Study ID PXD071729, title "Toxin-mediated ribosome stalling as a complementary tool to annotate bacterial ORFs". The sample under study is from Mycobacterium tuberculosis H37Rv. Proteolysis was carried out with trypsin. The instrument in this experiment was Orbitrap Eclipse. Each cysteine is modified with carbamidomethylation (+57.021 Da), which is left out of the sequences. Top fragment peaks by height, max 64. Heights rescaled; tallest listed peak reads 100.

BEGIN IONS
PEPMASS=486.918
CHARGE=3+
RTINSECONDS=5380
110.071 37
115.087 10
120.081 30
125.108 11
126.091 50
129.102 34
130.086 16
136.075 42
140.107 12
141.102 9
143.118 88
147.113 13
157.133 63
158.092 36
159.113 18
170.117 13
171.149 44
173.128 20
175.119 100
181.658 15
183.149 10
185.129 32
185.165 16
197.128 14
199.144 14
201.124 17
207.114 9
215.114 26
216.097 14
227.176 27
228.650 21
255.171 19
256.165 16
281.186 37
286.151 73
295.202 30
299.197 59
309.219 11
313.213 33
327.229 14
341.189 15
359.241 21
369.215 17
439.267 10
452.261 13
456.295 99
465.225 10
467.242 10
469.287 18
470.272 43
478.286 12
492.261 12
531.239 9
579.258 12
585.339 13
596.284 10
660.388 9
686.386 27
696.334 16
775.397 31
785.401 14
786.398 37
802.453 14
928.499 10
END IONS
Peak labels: y1 +R (175.119), y3 +AI (359.241), y4 +P (456.295), y4++ (228.650), y5 +E (585.339), y6 +T (686.386), b4 (531.239), y1-NH3 (158.092), y4-NH3 (439.267), b4-CH4SO (467.242), b5-CH4SO (596.284), H immonium (110.071), F immonium (120.081)
Top hit: M[Oxidation]VFHEITEPAIR
Conf.: 99%
PTMs: oxidation on M1
Calculated monoisotopic mass: 1457.7337 Da
Share of listed intensity explained: 26%
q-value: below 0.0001
Protein: DNA topoisomerase 1 (topA, P9WG49)